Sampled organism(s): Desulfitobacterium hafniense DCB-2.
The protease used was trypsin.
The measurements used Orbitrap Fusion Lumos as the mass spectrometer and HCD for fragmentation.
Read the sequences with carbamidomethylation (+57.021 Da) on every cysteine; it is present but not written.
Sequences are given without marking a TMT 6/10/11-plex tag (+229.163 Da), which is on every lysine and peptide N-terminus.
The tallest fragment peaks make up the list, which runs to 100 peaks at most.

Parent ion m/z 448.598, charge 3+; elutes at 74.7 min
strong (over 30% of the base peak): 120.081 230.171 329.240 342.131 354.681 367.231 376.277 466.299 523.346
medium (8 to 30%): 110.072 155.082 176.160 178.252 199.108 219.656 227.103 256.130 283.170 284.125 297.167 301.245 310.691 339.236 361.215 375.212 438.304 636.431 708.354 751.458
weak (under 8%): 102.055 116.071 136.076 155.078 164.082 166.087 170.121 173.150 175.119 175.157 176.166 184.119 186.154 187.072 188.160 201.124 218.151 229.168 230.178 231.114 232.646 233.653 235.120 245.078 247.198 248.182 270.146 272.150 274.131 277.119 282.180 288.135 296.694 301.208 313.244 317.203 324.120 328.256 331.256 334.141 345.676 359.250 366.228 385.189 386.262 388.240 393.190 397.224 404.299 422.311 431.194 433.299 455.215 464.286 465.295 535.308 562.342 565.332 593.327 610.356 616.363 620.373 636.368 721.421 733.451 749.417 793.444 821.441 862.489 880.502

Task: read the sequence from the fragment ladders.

Precursor m/z 448.598 at 3+ works out to 1342.772 Da neutral mass.

y ions in order from the C-terminus, measured from water plus a proton (19.018):
y1 376.277: +357.259 = K(+229.16)
y2 523.346: +147.069 = F
y3 636.431: +113.085 = L/I
y4 751.458: +115.027 = D
y5 880.502: +129.044 = E
From: last y ion; to: whole peptide (MH+); difference: 463.28 = tentatively A + Y, or F + S, or H + P, after taking off the terminal +229.16, order unknown

In the b series, reading runs from the N-terminus and begins at a proton (1.007):
b1 367.231: +366.224 = H with the terminal +229.16
b2 464.286: +97.055 = P
b3 593.327: +129.041 = E
b4 708.354: +115.027 = D
b5 821.441: +113.087 = L/I
Mass difference, last b ion to MH+ minus H2O: 504.33 = tentatively F + K(+229.16), order unknown

So the match is HPEDLFK, and its mass works out to 1342.765 Da. The masses do not tell L from I, so that choice is not read from the ladders.

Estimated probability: 0.99
Annotation:
102.055,Imm-E
110.072,Imm-H
120.081,Imm-F
184.119,b1^2
199.108,PE-CO internal
227.103,PE internal
230.171,whole tag
232.646,b2^2
245.078,ED internal
297.167,b3^2
324.120,PED-H2O internal
339.236,a1
342.131,PED internal
345.676,b4-H2O^2
354.681,b4^2
359.250,y1-NH3
367.231,b1
376.277,y1
455.215,PEDL internal
464.286,b2
523.346,y2
565.332,a3
593.327,b3
636.431,y3
708.354,b4
733.451,y4-H2O
751.458,y4
793.444,a5
821.441,b5
862.489,y5-H2O
880.502,y5